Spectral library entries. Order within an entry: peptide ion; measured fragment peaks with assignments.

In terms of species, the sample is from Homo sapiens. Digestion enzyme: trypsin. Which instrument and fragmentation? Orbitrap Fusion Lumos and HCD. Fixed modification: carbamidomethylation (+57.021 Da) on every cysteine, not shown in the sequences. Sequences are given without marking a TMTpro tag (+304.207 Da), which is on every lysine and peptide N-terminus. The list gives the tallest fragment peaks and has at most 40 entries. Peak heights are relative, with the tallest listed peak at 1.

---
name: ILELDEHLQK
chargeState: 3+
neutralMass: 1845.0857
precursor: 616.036
peaks:
- {mz: 110.071, intensity: 0.64, annotation: "H immonium"}
- {mz: 178.407, intensity: 0.66}
- {mz: 230.170, intensity: 0.12}
- {mz: 249.098, intensity: 0.12, annotation: "int EH-H2O"}
- {mz: 251.150, intensity: 0.08, annotation: "int HL"}
- {mz: 267.108, intensity: 0.14, annotation: "int EH"}
- {mz: 305.214, intensity: 0.13, annotation: "intact tag"}
- {mz: 388.288, intensity: 0.08}
- {mz: 415.264, intensity: 0.20, annotation: "y4++"}
- {mz: 418.299, intensity: 0.22, annotation: "b1"}
- {mz: 451.320, intensity: 0.58, annotation: "y1"}
- {mz: 462.759, intensity: 0.16}
- {mz: 470.781, intensity: 0.08, annotation: "y5-H2O++"}
- {mz: 479.786, intensity: 0.12, annotation: "y5++"}
- {mz: 505.331, intensity: 0.17}
- {mz: 531.383, intensity: 0.15, annotation: "b2"}
- {mz: 561.368, intensity: 0.07, annotation: "y2-H2O"}
- {mz: 562.352, intensity: 0.24, annotation: "y2-NH3"}
- {mz: 563.825, intensity: 0.23}
- {mz: 577.823, intensity: 0.50, annotation: "b7++"}
- {mz: 579.379, intensity: 0.76, annotation: "y2"}
- {mz: 618.415, intensity: 0.12}
- {mz: 623.369, intensity: 0.24}
- {mz: 634.364, intensity: 0.13, annotation: "b8++"}
- {mz: 660.426, intensity: 0.31, annotation: "b3"}
- {mz: 675.436, intensity: 0.28, annotation: "y3-NH3"}
- {mz: 692.463, intensity: 0.59, annotation: "y3"}
- {mz: 770.437, intensity: 0.09}
- {mz: 773.509, intensity: 0.13, annotation: "b4"}
- {mz: 822.472, intensity: 0.10}
- {mz: 827.459, intensity: 0.16}
- {mz: 829.521, intensity: 0.10, annotation: "y4"}
- {mz: 842.984, intensity: 0.16}
- {mz: 843.482, intensity: 0.21}
- {mz: 845.991, intensity: 0.18}
- {mz: 888.536, intensity: 0.76, annotation: "b5"}
- {mz: 923.518, intensity: 0.11}
- {mz: 924.511, intensity: 0.14}
- {mz: 989.583, intensity: 0.13, annotation: "a6"}
- {mz: 1017.578, intensity: 1.00, annotation: "b6"}
How sure: 99%

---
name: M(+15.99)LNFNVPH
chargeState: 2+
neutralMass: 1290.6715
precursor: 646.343
peaks:
- {mz: 110.071, intensity: 0.05, annotation: "H immonium"}
- {mz: 120.081, intensity: 0.11, annotation: "F immonium"}
- {mz: 156.077, intensity: 0.27, annotation: "y1"}
- {mz: 178.407, intensity: 1.00}
- {mz: 178.413, intensity: 0.11}
- {mz: 178.416, intensity: 0.04}
- {mz: 207.124, intensity: 0.03}
- {mz: 230.170, intensity: 0.03}
- {mz: 235.119, intensity: 0.38, annotation: "y2-H2O"}
- {mz: 253.129, intensity: 0.52, annotation: "y2"}
- {mz: 305.214, intensity: 0.04, annotation: "intact tag"}
- {mz: 317.682, intensity: 0.03}
- {mz: 340.192, intensity: 0.04}
- {mz: 413.727, intensity: 0.04}
- {mz: 419.258, intensity: 0.05}
- {mz: 439.724, intensity: 0.04}
- {mz: 451.320, intensity: 0.10}
- {mz: 452.249, intensity: 0.10, annotation: "b1"}
- {mz: 518.327, intensity: 0.03}
- {mz: 533.326, intensity: 0.04}
- {mz: 565.334, intensity: 0.06, annotation: "b2"}
- {mz: 575.348, intensity: 0.10}
- {mz: 598.388, intensity: 0.08}
- {mz: 615.379, intensity: 0.08, annotation: "b3-CH4SO"}
- {mz: 679.377, intensity: 0.10, annotation: "b3"}
- {mz: 694.419, intensity: 0.03}
- {mz: 722.416, intensity: 0.10}
- {mz: 762.446, intensity: 0.06, annotation: "b4-CH4SO"}
- {mz: 783.468, intensity: 0.04}
- {mz: 826.445, intensity: 0.06, annotation: "b4"}
- {mz: 848.493, intensity: 0.03}
- {mz: 851.458, intensity: 0.05}
- {mz: 876.489, intensity: 0.23, annotation: "b5-CH4SO"}
- {mz: 912.493, intensity: 0.03, annotation: "a5"}
- {mz: 929.404, intensity: 0.03}
- {mz: 940.488, intensity: 0.21, annotation: "b5"}
- {mz: 947.563, intensity: 0.09}
- {mz: 975.558, intensity: 0.14, annotation: "b6-CH4SO"}
- {mz: 1011.561, intensity: 0.05, annotation: "a6"}
- {mz: 1039.557, intensity: 0.08, annotation: "b6"}
How sure: 99%

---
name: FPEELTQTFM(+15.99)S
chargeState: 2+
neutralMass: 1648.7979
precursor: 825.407
peaks:
- {mz: 110.071, intensity: 0.07}
- {mz: 120.081, intensity: 0.23, annotation: "F immonium"}
- {mz: 178.404, intensity: 0.23}
- {mz: 178.411, intensity: 0.50}
- {mz: 187.108, intensity: 0.07}
- {mz: 189.087, intensity: 0.16, annotation: "y2-CH4SO"}
- {mz: 212.103, intensity: 0.18, annotation: "int TQ-H2O"}
- {mz: 214.086, intensity: 0.23}
- {mz: 230.113, intensity: 0.14, annotation: "int TQ"}
- {mz: 235.075, intensity: 0.21, annotation: "y2-H2O"}
- {mz: 253.085, intensity: 0.54, annotation: "y2"}
- {mz: 295.111, intensity: 0.16, annotation: "int FM(+15.99)"}
- {mz: 305.214, intensity: 0.11, annotation: "intact tag"}
- {mz: 313.151, intensity: 0.21}
- {mz: 356.145, intensity: 0.08, annotation: "int PEE"}
- {mz: 400.154, intensity: 0.13, annotation: "y3"}
- {mz: 404.214, intensity: 0.16}
- {mz: 418.299, intensity: 0.08}
- {mz: 424.288, intensity: 0.15, annotation: "a1"}
- {mz: 451.320, intensity: 0.13}
- {mz: 452.283, intensity: 0.93, annotation: "b1"}
- {mz: 502.275, intensity: 0.17}
- {mz: 511.280, intensity: 0.15}
- {mz: 607.823, intensity: 0.10}
- {mz: 616.828, intensity: 0.23}
- {mz: 625.834, intensity: 0.08}
- {mz: 678.378, intensity: 0.31, annotation: "b3"}
- {mz: 807.421, intensity: 1.00, annotation: "b4"}
- {mz: 892.510, intensity: 0.10, annotation: "a5"}
- {mz: 920.504, intensity: 0.79, annotation: "b5"}
- {mz: 1003.541, intensity: 0.23, annotation: "b6-H2O"}
- {mz: 1021.552, intensity: 0.49, annotation: "b6"}
- {mz: 1131.599, intensity: 0.09, annotation: "b7-H2O"}
- {mz: 1149.609, intensity: 0.20, annotation: "b7"}
- {mz: 1232.647, intensity: 0.25, annotation: "b8-H2O"}
- {mz: 1250.657, intensity: 0.08, annotation: "b8"}
- {mz: 1488.801, intensity: 0.09}
- {mz: 1489.801, intensity: 0.13}
- {mz: 1492.809, intensity: 0.08}
- {mz: 1494.819, intensity: 0.12}
How sure: 99%

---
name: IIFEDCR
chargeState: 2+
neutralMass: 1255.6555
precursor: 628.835
peaks:
- {mz: 120.081, intensity: 0.02, annotation: "F immonium"}
- {mz: 158.092, intensity: 0.03, annotation: "y1-NH3"}
- {mz: 175.119, intensity: 0.09, annotation: "y1"}
- {mz: 178.407, intensity: 0.13}
- {mz: 230.170, intensity: 0.04}
- {mz: 244.140, intensity: 0.02}
- {mz: 305.214, intensity: 0.05, annotation: "intact tag"}
- {mz: 318.123, intensity: 0.08, annotation: "y2-NH3"}
- {mz: 335.149, intensity: 1.00, annotation: "y2"}
- {mz: 390.304, intensity: 0.05, annotation: "a1"}
- {mz: 418.299, intensity: 0.17, annotation: "b1"}
- {mz: 433.150, intensity: 0.03, annotation: "y3-NH3"}
- {mz: 450.176, intensity: 0.07, annotation: "y3"}
- {mz: 531.383, intensity: 0.14, annotation: "b2"}
- {mz: 534.285, intensity: 0.04}
- {mz: 568.850, intensity: 0.03}
- {mz: 596.878, intensity: 0.06}
- {mz: 676.441, intensity: 0.06}
- {mz: 678.451, intensity: 0.06, annotation: "b3"}
- {mz: 709.261, intensity: 0.03, annotation: "y5-NH3"}
- {mz: 726.288, intensity: 0.04, annotation: "y5"}
- {mz: 749.467, intensity: 0.06}
- {mz: 807.494, intensity: 0.07, annotation: "b4"}
- {mz: 839.371, intensity: 0.07, annotation: "y6"}
- {mz: 862.513, intensity: 0.02}
- {mz: 865.520, intensity: 0.03}
- {mz: 922.521, intensity: 0.30, annotation: "b5"}
- {mz: 952.456, intensity: 0.02}
- {mz: 1024.491, intensity: 0.02}
- {mz: 1027.499, intensity: 0.04}
- {mz: 1078.502, intensity: 0.04}
- {mz: 1082.519, intensity: 0.03}
- {mz: 1084.521, intensity: 0.05}
- {mz: 1094.529, intensity: 0.09}
- {mz: 1095.526, intensity: 0.26}
- {mz: 1096.526, intensity: 0.33}
- {mz: 1099.537, intensity: 0.21}
- {mz: 1100.541, intensity: 0.22}
- {mz: 1101.544, intensity: 0.32}
- {mz: 1128.535, intensity: 0.02}
How sure: 95%